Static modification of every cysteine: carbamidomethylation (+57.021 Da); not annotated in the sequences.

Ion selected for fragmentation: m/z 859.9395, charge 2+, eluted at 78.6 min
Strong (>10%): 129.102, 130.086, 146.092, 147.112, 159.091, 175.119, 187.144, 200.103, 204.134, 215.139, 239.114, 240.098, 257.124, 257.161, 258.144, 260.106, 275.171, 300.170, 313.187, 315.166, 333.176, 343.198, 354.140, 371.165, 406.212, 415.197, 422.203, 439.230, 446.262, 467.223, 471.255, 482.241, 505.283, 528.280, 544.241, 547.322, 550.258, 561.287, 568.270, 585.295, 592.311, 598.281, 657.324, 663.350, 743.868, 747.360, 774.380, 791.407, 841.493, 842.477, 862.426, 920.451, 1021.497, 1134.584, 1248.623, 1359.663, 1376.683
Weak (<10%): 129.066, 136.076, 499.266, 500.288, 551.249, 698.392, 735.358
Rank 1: TIQQNITEQASVMQK
Conf.: secure, 99%
Modified residues: none; Elemental formula: C71H123N21O26S; Theoretical neutral mass: 1717.8669 Da; Precursor mass error: -1.4 ppm; Explained intensity: 59%; Bond coverage: 13 of 14; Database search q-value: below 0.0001; Taxon: Mus musculus; Neutral mass: 1717.864 Da; Order not shown by the fragments: T1-I2
Explained peaks: y1-18 (129.102); y1-17 (130.086); y1 (147.112); a2 (187.144); QA internal (200.103); b2 (215.139); QQ internal (257.124); y2-18 (257.161); y2-17 (258.144); MQ internal (260.106); y2 (275.171); b3 (343.198); QQN internal (371.165); y3 (406.212); b4 (471.255); y4 (505.283); b5-17 (568.270); b5 (585.295); y5 (592.311); y6 (663.350); y13-18^2+ (743.868); y7-17 (774.380); y7 (791.407); y8 (920.451); y9 (1021.497); y10 (1134.584); y11 (1248.623); y12-17 (1359.663); y12 (1376.683)

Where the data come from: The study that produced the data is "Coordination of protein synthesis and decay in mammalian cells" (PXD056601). Sampled organism(s): Mus musculus. The proteins were cleaved with trypsin. Acquisition details: instrument Orbitrap Exploris 480, fragmentation HCD.